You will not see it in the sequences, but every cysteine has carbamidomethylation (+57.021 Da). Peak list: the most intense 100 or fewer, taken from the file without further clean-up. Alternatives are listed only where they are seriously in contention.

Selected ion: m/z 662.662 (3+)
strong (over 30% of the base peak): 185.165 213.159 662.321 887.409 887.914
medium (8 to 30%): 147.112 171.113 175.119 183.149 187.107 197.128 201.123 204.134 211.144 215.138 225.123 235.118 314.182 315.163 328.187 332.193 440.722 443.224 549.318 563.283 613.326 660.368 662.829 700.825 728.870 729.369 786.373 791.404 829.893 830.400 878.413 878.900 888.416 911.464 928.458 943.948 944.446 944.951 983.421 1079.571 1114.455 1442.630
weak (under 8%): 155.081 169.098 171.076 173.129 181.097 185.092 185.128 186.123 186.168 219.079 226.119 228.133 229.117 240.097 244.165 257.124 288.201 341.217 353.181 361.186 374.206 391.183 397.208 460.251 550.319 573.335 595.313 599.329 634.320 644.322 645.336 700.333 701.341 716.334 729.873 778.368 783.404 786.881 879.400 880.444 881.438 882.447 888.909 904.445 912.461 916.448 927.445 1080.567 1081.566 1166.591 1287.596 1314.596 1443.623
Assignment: VLDSDGSDRLHMSLQQGK - confident
Modified residues: none
Elemental formula: C81H136N26O30S
Monoisotopic mass: 1984.9636 Da
Taxon: Mus musculus
Residues whose order the peaks leave open: G6-D8, R9-L10
Peak identities: 147.112 (y1 +K), 204.134 (y2 +G), 332.193 (y3 +Q), 460.251 (y4 +Q), 573.335 (y5 +L), 660.368 (y6 +S), 791.404 (y7 +M), 928.458 (y8 +H), 599.329 (y10++ +RL), 728.870 (y13++ +GSD), 786.373 (y14++ +D), 829.893 (y15++ +S), 887.409 (y16++ +D), 943.948 (y17++ +L), 213.159 (b2 +VL), 328.187 (b3 +D), 186.123 (y2-H2O), 187.107 (y2-NH3), 314.182 (y3-H2O), 315.163 (y3-NH3), 443.224 (y4-NH3), 878.413 (y16-H2O++), 878.900 (y16-NH3++), 397.208 (b4-H2O), 185.165 (a2), 173.129 (internal-SL-CO), 201.123 (internal-SL), 219.079 (internal-MS), 229.117 (internal-LD), 257.124 (internal-QQ), 186.168 (a2 isotope), 729.369 (y13++ isotope), 729.873 (y13++ 2nd isotope), 786.881 (y14++ isotope), 830.400 (y15++ isotope), 879.400 (y16-NH3++ isotope), 887.914 (y16++ isotope), 888.416 (y16++ 2nd isotope), 944.446 (y17++ isotope), 944.951 (y17++ 2nd isotope)

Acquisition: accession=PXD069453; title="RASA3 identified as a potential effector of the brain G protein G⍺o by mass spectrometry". Sample organism: Mus musculus. The sample: material: whole brain lysate immunoprecipitate; treatment: anti-Gαo IP, GTPγS; dose: 100 µM nucleotide; extract: gel plug in-gel tryptic digest. Digestion protease: trypsin. Measurements were performed with Q Exactive Plus as the instrument.